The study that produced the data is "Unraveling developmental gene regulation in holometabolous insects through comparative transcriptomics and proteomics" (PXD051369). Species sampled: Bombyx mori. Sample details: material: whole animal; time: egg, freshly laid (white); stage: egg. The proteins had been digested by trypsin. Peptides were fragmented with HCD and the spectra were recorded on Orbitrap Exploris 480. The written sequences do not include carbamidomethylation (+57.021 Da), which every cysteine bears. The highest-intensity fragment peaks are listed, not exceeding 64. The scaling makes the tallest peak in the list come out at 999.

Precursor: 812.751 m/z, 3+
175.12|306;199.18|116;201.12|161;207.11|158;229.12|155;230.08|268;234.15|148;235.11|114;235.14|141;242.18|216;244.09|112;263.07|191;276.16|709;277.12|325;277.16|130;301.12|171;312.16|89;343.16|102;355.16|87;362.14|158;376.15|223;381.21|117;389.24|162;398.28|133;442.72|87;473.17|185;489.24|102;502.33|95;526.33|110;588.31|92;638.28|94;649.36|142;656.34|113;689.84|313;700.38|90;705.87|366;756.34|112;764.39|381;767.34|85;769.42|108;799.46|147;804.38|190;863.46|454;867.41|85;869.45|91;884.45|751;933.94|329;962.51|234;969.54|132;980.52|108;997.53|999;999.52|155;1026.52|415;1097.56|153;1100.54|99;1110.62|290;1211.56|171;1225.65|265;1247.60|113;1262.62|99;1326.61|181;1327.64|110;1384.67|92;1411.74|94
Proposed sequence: KLGVQNEDLIDNAYVDM[Oxidation]LLKE
Estimated confidence: 0.99
Alternative assignments: none in contention
Calculated monoisotopic mass: 2435.2254 Da
Explained intensity: 63%
Bond coverage: 16 of 20
Source protein: Adenylate cyclase (692922, Q2F5T9)
Position in protein: 154-174
Identified fragments:
* 997.53 = b9
* 884.45 = b8
* 276.16 = y2
* 863.46 = y7
* 1026.52 = y8
* 764.39 = y6
* 705.87 = b13 2+
* 1110.62 = b10
* 230.08 = int DN
* 1225.65 = b11
* 376.15 = int DM[Oxidation]L
* 242.18 = b2
* 263.07 = int DM[Oxidation]
* 1326.61 = y11
* 301.12 = int DNA
* 389.24 = y3
* 201.12 = int DL-CO
* 362.14 = int VDM[Oxidation]
* 229.12 = int DL
* 1097.56 = y9
* 799.46 = y7-CH4SO
* 649.36 = y5
* 398.28 = b4
* 969.54 = a9
* 244.09 = int NE
* 526.33 = b5
* 769.42 = b7
* 980.52 = b9-NH3
* 1262.62 = y11-CH4SO
* 502.33 = y4
* 442.72 = b8 2+
* 867.41 = b8-NH3